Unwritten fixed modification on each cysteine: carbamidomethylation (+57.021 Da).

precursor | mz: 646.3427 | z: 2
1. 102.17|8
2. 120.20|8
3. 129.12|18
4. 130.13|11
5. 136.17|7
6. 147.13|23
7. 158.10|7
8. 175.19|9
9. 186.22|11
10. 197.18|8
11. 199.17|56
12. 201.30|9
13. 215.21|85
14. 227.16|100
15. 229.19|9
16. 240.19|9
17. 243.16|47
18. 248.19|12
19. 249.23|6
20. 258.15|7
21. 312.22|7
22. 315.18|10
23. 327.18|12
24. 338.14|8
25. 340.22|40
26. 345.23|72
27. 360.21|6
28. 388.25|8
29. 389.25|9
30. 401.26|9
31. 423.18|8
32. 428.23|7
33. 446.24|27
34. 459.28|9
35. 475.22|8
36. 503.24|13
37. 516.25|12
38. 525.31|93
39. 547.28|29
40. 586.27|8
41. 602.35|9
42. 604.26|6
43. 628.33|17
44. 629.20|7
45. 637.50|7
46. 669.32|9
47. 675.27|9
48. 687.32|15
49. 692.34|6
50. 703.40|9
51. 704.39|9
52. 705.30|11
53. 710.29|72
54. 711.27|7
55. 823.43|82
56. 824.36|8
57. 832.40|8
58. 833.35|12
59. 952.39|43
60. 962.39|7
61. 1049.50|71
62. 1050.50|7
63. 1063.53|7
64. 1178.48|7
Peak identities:
- 129.12: y(1)-H2O
- 136.17: Y immonium
- 147.13: y(1)
- 215.21: a(2)
- 243.16: b(2)
- 248.19: y(2)
- 312.22: a(3)
- 327.18: y(3)-H2O
- 340.22: b(3)
- 345.23: y(3)
- 428.23: y(4)-H2O
- 446.24: y(4)
- 516.25: y(9)-H2O++
- 525.31: y(9)++
- 547.28: y(5)
- 637.50: prec-H2O++
- 692.34: y(6)-H2O
- 710.29: y(6)
- 711.27: y(6) 13C
- 823.43: y(7)
- 824.36: y(7) 13C
- 952.39: y(8)
- 1049.50: y(9)
- 1050.50: y(9) 13C
- 1178.48: y(10)
Call: IEPEIYTTPTK - 0.99
Chemical formula: C59H94N12O20
Intensity explained: 62%
Backbone bonds with an ion: 10 of 10
Protein match: Uncharacterized protein (SPN3US_0215, G5DEV8)
Taxon: Salmonella phage
Order not shown by the fragments: none

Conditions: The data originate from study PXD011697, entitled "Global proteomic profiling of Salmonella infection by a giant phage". Sampled organism(s): Salmonella phage SPN3US. Experimental condition: material: cells; medium: M9CA medium with glucose. Protein cleavage by trypsin. Instrument used: Orbitrap Fusion Lumos. Fragment masses are of low resolution, good to about 0.5 m/z.